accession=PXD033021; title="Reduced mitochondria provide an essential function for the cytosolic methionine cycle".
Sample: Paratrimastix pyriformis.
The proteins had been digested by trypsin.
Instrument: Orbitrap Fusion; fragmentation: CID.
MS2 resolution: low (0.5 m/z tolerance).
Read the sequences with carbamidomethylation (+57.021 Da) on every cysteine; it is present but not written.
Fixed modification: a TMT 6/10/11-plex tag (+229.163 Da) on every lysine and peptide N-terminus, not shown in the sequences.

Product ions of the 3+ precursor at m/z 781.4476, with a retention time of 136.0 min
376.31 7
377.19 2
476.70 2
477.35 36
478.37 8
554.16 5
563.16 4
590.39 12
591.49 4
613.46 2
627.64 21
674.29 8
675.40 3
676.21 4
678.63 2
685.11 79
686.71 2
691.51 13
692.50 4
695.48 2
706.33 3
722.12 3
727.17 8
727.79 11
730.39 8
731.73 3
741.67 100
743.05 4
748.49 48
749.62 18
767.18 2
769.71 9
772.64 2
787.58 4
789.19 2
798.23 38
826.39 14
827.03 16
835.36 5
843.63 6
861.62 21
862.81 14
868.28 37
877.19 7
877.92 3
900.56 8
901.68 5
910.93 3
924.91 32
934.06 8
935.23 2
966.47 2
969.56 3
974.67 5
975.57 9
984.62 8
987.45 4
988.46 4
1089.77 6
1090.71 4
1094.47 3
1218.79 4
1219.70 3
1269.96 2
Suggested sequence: ELSDLISHEDIIGTITK
Assignment confidence: 0.99
Precursor error: +2.7 ppm
Backbone bonds with an ion: 13 of 16
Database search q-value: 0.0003
Protein's organism: Paratrimastix pyriformis
Measured neutral mass: 2341.321 Da
Order not fixed by the main ion series: E1-D4
Explained peaks: {"y1": 376.31, "y2": 477.35, "y3": 590.39, "y4": 691.51, "y5": 748.49, "y6": 861.62, "y7": 974.67, "y8": 1089.77, "y9": 1218.79, "y10 2+": 678.63, "y11 2+": 722.12, "b4": 674.29, "b5": 787.58, "b6": 900.56, "b9 2+": 627.64, "b10 2+": 685.11, "b11 2+": 741.67, "b12 2+": 798.23, "b13 2+": 826.39, "y6-H2O": 843.63, "y12-H2O 2+": 769.71, "b7-H2O": 969.56, "b14-H2O 2+": 868.28, "y1 13C": 377.19, "y2 13C": 478.37, "y3 13C": 591.49, "b4 13C": 675.40, "y4 13C": 692.50, "y5 13C": 749.62, "y6 13C": 862.81, "b6 13C": 901.68, "y8 13C": 1090.71, "y9 13C": 1219.70}